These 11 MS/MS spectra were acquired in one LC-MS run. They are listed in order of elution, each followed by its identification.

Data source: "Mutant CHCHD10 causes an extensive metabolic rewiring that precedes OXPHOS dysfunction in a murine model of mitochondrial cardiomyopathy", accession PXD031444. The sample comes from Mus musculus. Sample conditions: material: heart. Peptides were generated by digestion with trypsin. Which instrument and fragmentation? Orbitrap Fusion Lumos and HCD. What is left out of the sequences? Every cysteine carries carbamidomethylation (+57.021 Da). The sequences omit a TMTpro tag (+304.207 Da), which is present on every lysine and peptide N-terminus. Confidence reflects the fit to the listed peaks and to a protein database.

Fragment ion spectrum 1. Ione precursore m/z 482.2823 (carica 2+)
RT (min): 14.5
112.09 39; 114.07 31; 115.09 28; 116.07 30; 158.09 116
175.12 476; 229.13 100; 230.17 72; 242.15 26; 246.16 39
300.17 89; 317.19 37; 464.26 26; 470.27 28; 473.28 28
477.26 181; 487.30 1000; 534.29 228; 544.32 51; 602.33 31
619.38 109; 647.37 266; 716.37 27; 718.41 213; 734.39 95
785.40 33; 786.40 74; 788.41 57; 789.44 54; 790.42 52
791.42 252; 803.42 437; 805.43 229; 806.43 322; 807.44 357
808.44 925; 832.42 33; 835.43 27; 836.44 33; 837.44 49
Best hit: GDGIAAR 0.99
Elemental formula: C34[13C]7H71N11[15N]2O13; Mass error: +3.2 ppm; Bond coverage: 6 of 6; Protein's organism: Mus musculus
What each peak is:
ion	m/z
y5	487.30
y1	175.12
b4	647.37
b3	534.29
b5	718.41
b2	477.26
y1-NH3	158.09
a4	619.38
y2-NH3	229.13
y3-NH3	300.17
b6	789.44
y2	246.16
immonium R-NH3	112.09
y3	317.19
y6	602.33
prec-H2O++	473.28
y5-NH3	470.27
internal GIA	242.15

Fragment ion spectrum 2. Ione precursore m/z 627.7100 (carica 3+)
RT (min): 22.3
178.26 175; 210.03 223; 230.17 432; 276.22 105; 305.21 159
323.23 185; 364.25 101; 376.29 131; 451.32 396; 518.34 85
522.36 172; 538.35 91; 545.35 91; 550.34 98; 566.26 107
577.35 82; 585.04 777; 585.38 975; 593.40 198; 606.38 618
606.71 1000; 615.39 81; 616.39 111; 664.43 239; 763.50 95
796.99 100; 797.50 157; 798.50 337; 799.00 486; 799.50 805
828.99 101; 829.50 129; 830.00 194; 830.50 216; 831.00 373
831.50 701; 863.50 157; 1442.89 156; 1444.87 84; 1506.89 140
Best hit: SM[Oxidation]KM[Oxidation]VAAAK 0.90
Elemental formula: C63[13C]21H148N14[15N]6O22S2; Mass error: +1.9 ppm; Bond coverage: 5 of 8; Protein's organism: Mus musculus
What each peak is:
ion	m/z
prec-CH4SO+++ 13C	606.71
prec-CH4SO+++	606.38
y1	451.32
y4	664.43
y3	593.40
y2	522.36
intact tag	305.21
a1	364.25
y5	763.50

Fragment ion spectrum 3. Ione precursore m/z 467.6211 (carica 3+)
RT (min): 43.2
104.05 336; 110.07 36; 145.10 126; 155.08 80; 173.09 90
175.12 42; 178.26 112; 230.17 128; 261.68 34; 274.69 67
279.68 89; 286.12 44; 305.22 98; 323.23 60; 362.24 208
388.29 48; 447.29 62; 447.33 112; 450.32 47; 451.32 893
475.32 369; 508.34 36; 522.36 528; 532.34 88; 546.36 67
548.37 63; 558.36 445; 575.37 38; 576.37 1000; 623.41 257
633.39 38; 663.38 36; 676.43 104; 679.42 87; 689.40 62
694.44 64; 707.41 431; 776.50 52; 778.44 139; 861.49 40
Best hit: GITMATAK 0.99
Elemental formula: C49[13C]14H111N11[15N]4O17S; Mass error: +4.3 ppm; Bond coverage: 7 of 7
What each peak is:
ion	m/z
b3	576.37
y1	451.32
y2	522.36
b3-H2O	558.36
b4	707.41
b2	475.32
immonium M	104.05
y3	623.41
b1	362.24
b5	778.44
internal AT-CO	145.10
a2	447.33
y4-H2O	676.43
intact tag	305.22
internal AT	173.09
a4	679.42
internal AT-H2O	155.08
y4	694.44
a3	548.37
b4-H2O	689.40
b6-H2O	861.49
y2++	261.68

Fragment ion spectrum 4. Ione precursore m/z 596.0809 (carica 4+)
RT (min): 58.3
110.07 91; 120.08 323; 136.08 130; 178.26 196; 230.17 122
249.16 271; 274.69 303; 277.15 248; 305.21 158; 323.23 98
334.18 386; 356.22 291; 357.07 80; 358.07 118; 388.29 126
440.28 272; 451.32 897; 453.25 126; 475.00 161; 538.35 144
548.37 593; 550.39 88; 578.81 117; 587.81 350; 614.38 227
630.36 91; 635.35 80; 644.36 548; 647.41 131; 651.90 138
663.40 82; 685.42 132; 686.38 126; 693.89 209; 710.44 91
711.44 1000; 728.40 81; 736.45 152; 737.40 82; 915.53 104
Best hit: RFSFSGSTLVSSSADPK 0.90
Elemental formula: C93[13C]14H171N23[15N]4O33; Mass error: +2.6 ppm; Bond coverage: 6 of 16; Protein's organism: Mus musculus
What each peak is:
ion	m/z
y1	451.32
y2	548.37
b9++	644.36
b8++	587.81
immonium F	120.08
y2++	274.69
b10++	693.89
intact tag	305.21
b8-H2O++	578.81
y3	663.40
b11-H2O++	728.40
b9-H2O++	635.35

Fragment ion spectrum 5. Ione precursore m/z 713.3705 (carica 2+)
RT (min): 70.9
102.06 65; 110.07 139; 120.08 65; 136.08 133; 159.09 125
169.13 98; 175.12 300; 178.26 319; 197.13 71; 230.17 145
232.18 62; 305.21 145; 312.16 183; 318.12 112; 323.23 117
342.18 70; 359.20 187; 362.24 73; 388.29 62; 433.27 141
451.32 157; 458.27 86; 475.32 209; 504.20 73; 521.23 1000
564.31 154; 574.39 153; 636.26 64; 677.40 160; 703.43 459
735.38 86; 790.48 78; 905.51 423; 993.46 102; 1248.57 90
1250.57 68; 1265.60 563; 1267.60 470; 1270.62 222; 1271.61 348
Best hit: QMLLDWCR 0.99
Elemental formula: C56[13C]7H101N15[15N]2O16S2; Mass error: +2.5 ppm; Bond coverage: 6 of 7; Protein's organism: Mus musculus
What each peak is:
ion	m/z
y3	521.23
b5	905.51
y1	175.12
b3	677.40
b2	564.31
intact tag	305.21
b1	433.27
immonium W	159.09
y2-NH3	318.12
y7	993.46
b4	790.48
y3-NH3	504.20
y4	636.26

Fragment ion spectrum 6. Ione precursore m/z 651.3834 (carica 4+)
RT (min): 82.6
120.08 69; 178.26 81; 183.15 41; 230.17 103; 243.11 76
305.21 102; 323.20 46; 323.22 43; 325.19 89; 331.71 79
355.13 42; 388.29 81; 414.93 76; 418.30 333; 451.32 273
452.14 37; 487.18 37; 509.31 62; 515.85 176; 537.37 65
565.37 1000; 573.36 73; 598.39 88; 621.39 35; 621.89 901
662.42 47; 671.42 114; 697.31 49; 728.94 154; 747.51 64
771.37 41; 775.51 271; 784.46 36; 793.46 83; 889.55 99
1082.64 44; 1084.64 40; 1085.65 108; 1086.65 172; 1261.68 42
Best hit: LFPLNQEDVPDKFK 0.99
Elemental formula: C103[13C]21H195N21[15N]6O32; Mass error: +2.2 ppm; Bond coverage: 13 of 13; Protein's organism: Mus musculus
What each peak is:
ion	m/z
b2	565.37
y5++	621.89
b1	418.30
y1	451.32
b4	775.51
y3++	515.85
y7++	728.94
y6++	671.42
intact tag	305.21
b5	889.55
internal PLN	325.19
y2	598.39
y8++	793.46
y5+++	414.93
internal NQ	243.11
y4++	573.36
immonium F	120.08
a2	537.37
a4	747.51
internal PLNQED	697.31
b3	662.42
b8	1261.68
internal NQED	487.18
y8-H2O++	784.46

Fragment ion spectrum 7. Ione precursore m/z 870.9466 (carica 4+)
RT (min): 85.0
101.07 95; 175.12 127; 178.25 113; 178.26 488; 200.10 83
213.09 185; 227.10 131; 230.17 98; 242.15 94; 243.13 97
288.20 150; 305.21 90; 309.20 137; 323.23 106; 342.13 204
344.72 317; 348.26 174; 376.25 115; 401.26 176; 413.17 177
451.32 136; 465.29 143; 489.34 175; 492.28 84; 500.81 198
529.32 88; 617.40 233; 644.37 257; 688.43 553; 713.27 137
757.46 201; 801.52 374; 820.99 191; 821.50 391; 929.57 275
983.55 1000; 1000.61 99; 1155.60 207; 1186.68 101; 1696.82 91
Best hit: ALQALQAGELESQAAPDEAQGDPELGAVELR 0.90
Elemental formula: C142[13C]7H243N39[15N]2O54; Mass error: -3.8 ppm; Bond coverage: 14 of 30; Protein's organism: Mus musculus
What each peak is:
ion	m/z
y9	983.55
b4	688.43
b5	801.52
b6	929.57
y6	644.37
b3	617.40
y11	1155.60
internal PDE	342.13
y7	757.46
internal PD	213.09
internal APDE	413.17
b2	489.34
a1	348.26
y2	288.20
internal PE	227.10
y1	175.12
b1	376.25
b9	1186.68
b7	1000.61
internal EL	243.13
immonium Q	101.07
internal LQ	242.15
intact tag	305.21
y9++	492.28
internal QA	200.10

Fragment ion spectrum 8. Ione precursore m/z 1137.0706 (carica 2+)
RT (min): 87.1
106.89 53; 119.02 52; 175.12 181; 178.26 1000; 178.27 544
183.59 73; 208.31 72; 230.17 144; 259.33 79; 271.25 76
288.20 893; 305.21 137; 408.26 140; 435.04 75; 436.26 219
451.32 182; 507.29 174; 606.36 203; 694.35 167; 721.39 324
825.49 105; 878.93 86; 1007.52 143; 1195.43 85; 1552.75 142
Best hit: MAVDISESEAIESGFDIR 0.90
Elemental formula: C91[13C]7H158N22[15N]2O35S; Mass error: +2.1 ppm; Bond coverage: 8 of 17; Protein's organism: Mus musculus
What each peak is:
ion	m/z
y2	288.20
b4	721.39
b1	436.26
b3	606.36
y1	175.12
b2	507.29
y6	694.35
y9	1007.52
y14	1552.75
a1	408.26
intact tag	305.21

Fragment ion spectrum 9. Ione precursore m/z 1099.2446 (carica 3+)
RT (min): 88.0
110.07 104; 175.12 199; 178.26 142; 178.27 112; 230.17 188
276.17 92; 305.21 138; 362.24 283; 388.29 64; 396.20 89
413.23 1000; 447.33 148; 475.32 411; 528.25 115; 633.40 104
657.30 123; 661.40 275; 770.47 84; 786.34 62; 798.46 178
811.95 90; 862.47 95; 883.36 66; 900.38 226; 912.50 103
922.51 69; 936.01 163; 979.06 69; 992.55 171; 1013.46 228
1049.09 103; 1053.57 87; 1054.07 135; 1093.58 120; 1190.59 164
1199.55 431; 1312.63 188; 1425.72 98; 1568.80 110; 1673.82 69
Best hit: GIWHNYDKTFLIWINEEDHTR 0.99
Elemental formula: C140[13C]14H225N35[15N]4O41; Mass error: +1.5 ppm; Bond coverage: 19 of 20; Protein's organism: Mus musculus
What each peak is:
ion	m/z
y3	413.23
y9	1199.55
b2	475.32
b1	362.24
b3	661.40
y8	1013.46
y7	900.38
y1	175.12
y10	1312.63
b4	798.46
b11++	992.55
b7	1190.59
b10++	936.01
a2	447.33
intact tag	305.21
y14++ 13C	1054.07
y5	657.30
prec-NH3+++	1093.58
y4	528.25
immonium H	110.07
a3	633.40
b5	912.50
b12++	1049.09
y11	1425.72
b9++	862.47
y2	276.17
b8++	811.95
y3-NH3	396.20
y14++	1053.57
a4	770.47
y13	1673.82
y7-NH3	883.36
y6	786.34

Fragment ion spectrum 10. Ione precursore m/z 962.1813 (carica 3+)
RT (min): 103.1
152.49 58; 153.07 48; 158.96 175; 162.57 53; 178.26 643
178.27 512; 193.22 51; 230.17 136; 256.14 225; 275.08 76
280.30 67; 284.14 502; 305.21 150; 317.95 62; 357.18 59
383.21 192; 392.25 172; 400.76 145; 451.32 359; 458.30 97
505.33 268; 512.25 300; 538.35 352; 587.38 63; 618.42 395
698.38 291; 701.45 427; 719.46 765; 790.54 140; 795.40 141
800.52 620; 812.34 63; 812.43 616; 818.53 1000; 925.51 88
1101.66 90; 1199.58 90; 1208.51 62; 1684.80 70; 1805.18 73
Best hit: SILTVPWVELGGECNINCSK 0.99
Elemental formula: C114[13C]14H208N28[15N]4O38S2; Mass error: +3.5 ppm; Bond coverage: 13 of 19; Protein's organism: Mus musculus
What each peak is:
ion	m/z
b5	818.53
b4	719.46
b5-H2O	800.52
y4	812.43
internal PW	284.14
b4-H2O	701.45
b3	618.42
y1	451.32
y2	538.35
internal PWVE	512.25
y3	698.38
b2	505.33
internal PW-CO	256.14
internal VPW	383.21
b1	392.25
intact tag	305.21
y4-NH3	795.40
a5	790.54
b7	1101.66
y7	1199.58
y5	925.51
internal CN	275.08
y12	1684.80
internal ELGG	357.18

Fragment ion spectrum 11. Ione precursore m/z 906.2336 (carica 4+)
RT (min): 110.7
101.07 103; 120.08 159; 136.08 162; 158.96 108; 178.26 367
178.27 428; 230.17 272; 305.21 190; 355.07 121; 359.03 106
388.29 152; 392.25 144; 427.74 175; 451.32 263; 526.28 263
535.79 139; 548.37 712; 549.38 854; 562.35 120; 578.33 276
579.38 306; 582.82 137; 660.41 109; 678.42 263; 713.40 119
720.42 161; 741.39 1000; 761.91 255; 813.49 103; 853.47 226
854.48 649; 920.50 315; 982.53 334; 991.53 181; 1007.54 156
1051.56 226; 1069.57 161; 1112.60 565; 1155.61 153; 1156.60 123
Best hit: SWYIQSLMDLVEFHEKSPEDQK 0.99
Elemental formula: C146[13C]21H256N32[15N]6O48S; Mass error: +1.3 ppm; Bond coverage: 13 of 21; Protein's organism: Mus musculus
What each peak is:
ion	m/z
b3	741.39
b4	854.48
b5	982.53
y5	920.50
y2	579.38
b2	578.33
y1	451.32
y20++++	761.91
y9++	853.47
b6-H2O	1051.56
intact tag	305.21
y11++	991.53
immonium Y	136.08
b6	1069.57
y7++	720.42
immonium F	120.08
y6	1007.54
b1	392.25
y2-NH3	562.35
a3	713.40
immonium Q	101.07